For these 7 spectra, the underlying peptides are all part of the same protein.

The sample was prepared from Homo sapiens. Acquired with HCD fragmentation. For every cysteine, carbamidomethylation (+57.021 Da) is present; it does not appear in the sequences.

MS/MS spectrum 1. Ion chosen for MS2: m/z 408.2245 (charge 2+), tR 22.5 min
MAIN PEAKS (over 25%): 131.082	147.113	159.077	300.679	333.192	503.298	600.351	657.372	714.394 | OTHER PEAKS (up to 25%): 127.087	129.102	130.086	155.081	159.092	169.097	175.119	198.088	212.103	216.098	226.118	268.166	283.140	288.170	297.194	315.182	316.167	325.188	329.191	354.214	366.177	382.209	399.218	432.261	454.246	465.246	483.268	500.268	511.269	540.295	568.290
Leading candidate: TGGPAVWK
Assignment confidence: confident, 99%
Alternatives: nothing close
Annotated peaks:
mz,ion
127.087,internal-GP-CO
129.102,y1-H2O
130.086,y1-NH3
131.082,a2
147.113,y1
155.081,internal-GP
159.077,b2
159.092,immonium W
169.097,internal-PA
198.088,b3-H2O
212.103,internal-GGP
216.098,b3
226.118,internal-GPA
268.166,internal-PAV
283.140,internal-GGPA
300.679,y5 2+
315.182,y2-H2O
316.167,y2-NH3
325.188,internal-GPAV
329.191,y6 2+
333.192,y2
366.177,b5-H2O
399.218,parent-H2O 2+
432.261,y3
454.246,internal-PAVW
465.246,b6-H2O
503.298,y4
600.351,y5
657.372,y6
714.394,y7

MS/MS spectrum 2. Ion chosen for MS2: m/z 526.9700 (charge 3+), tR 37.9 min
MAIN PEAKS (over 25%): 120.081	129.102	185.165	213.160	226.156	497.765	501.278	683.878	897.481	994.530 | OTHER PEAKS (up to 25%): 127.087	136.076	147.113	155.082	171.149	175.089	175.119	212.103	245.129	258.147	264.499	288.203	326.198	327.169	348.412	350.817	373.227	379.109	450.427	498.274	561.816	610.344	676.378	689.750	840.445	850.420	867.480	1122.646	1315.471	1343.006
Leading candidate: VLFPKPGPLEPTQR
Assignment confidence: confident, 99%
Alternatives: nothing close
Annotated peaks:
mz,ion
120.081,immonium F
127.087,internal-PG-CO
155.082,internal-PG
175.119,y1
185.165,a2
213.160,b2
226.156,internal-PK
245.129,internal-FP
327.169,internal-PTQ
497.765,y9 2+
501.278,y4
561.816,y10 2+
610.344,y11 2+
683.878,y12 2+
897.481,y8
994.530,y9

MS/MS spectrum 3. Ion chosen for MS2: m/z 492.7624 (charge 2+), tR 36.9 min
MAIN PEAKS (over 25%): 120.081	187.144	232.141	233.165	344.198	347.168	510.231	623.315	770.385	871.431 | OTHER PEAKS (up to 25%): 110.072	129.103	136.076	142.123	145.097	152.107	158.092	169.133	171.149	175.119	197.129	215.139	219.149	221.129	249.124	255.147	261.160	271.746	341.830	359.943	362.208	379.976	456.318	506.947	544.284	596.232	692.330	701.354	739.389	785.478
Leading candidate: LTFIYN[Deamidated]GR
Assignment confidence: confident, 99%
Alternatives: nothing close
Annotated peaks:
mz,ion
120.081,immonium F
136.076,immonium Y
158.092,y1-NH3
175.119,y1
187.144,a2
197.129,b2-H2O
215.139,b2
221.129,internal-TF-CO
232.141,y2
233.165,internal-FI-CO
249.124,internal-TF
261.160,internal-FI
344.198,b3-H2O
347.168,y3
362.208,b3
510.231,y4
623.315,y5
770.385,y6
871.431,y7

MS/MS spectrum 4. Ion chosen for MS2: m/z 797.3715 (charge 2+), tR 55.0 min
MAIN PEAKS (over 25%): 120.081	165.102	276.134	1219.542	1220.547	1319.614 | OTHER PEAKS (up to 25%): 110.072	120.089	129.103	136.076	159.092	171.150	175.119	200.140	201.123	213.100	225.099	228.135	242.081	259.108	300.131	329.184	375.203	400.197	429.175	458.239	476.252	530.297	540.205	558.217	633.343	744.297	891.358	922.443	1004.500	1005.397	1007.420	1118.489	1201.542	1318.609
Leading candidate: FQVTLNFWEESHG
Assignment confidence: confident, 99%
Alternatives: nothing close
Annotated peaks:
mz,ion
110.072,immonium H
120.081,immonium F
159.092,immonium W
200.140,internal-QV-CO
201.123,internal-VT
213.100,y2
225.099,internal-SH
228.135,internal-QV
259.108,b2-NH3
276.134,b2
300.131,y3
329.184,internal-QVT
375.203,b3
429.175,y4
458.239,b4-H2O
476.252,b4
540.205,y5-H2O
558.217,y5
744.297,y6
891.358,y7
1005.397,y8
1118.489,y9
1201.542,y10-H2O
1219.542,y10
1220.547,y10 isotope
1318.609,y11
1319.614,y11 isotope

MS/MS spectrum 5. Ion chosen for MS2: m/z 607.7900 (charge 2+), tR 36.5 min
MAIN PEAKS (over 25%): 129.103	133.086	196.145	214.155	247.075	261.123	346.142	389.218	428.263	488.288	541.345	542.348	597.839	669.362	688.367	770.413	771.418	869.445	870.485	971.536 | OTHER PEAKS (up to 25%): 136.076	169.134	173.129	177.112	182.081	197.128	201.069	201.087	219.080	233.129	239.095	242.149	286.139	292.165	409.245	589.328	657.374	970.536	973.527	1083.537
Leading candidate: MDVAEPYKVY
Assignment confidence: confident, 99%
Alternatives: nothing close
Annotated peaks:
mz,ion
136.076,immonium Y
182.081,y1
219.080,a2
247.075,b2
286.139,internal-DVA
346.142,b3
389.218,internal-PYK
409.245,y3
488.288,internal-PYKV
669.362,y5
869.445,y7
1083.537,y9

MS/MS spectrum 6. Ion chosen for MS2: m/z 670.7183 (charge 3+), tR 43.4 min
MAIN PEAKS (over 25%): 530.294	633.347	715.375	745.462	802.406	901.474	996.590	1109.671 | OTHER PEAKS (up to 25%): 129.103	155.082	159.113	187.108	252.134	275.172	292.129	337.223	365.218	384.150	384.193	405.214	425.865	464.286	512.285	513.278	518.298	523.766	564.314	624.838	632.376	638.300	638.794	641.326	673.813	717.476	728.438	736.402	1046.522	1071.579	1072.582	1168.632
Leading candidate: KVYQLLPPGIVSGQPGTQK
Assignment confidence: confident, 99%
Alternatives: nothing close
Annotated peaks:
mz,ion
129.103,y1-H2O
155.082,internal-PG
159.113,internal-VS-CO
187.108,internal-VS
252.134,internal-PPG
275.172,y2
292.129,internal-YQ
365.218,internal-LPPG
405.214,internal-YQL
464.286,internal-PPGIV
512.285,y5-H2O
518.298,internal-YQLL
530.294,y5
624.838,y13-NH3 2+
632.376,b5
633.347,y13 2+
641.326,y6-NH3
715.375,y7
728.438,b6-NH3
745.462,b6
802.406,y8
901.474,y9
996.590,b9
1071.579,y11
1072.582,y11 isotope
1109.671,b10
1168.632,y12

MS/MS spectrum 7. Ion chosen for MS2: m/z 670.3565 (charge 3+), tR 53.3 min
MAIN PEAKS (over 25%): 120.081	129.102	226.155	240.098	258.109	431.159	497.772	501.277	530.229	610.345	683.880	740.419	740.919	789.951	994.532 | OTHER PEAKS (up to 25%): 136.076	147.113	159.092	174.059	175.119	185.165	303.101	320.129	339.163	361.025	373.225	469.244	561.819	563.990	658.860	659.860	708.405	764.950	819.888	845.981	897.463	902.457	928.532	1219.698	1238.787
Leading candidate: [Acetyl]-MEQVLFPKPGPLEPTQR
Assignment confidence: confident, 99%
Alternatives: nothing close
Annotated peaks:
mz,ion
120.081,immonium F
174.059,b1
175.119,y1
226.155,internal-PK
240.098,internal-EQ-H2O
258.109,internal-EQ
303.101,b2
373.225,internal-FPK
431.159,b3
497.772,y9 2+
501.277,y4
530.229,b4
561.819,y10 2+
610.345,y11 2+
683.880,y12 2+
740.419,y13 2+
740.919,y13 2+ isotope
789.951,y14 2+
994.532,y9
1219.698,y11

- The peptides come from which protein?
  Interferon regulatory factor 9 (IRF9, Q00978).

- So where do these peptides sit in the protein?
  TGGPAVWK (74-81), MDVAEPYKVY (103-112), KVYQLLPPGIVSGQPGTQK (110-128), LTFIYNGR (222-229), MEQVLFPKPGPLEPTQR (254-270), VLFPKPGPLEPTQR (257-270), FQVTLNFWEESHG (345-357).

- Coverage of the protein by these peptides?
  Covered: 72 of 393 residues = 18%.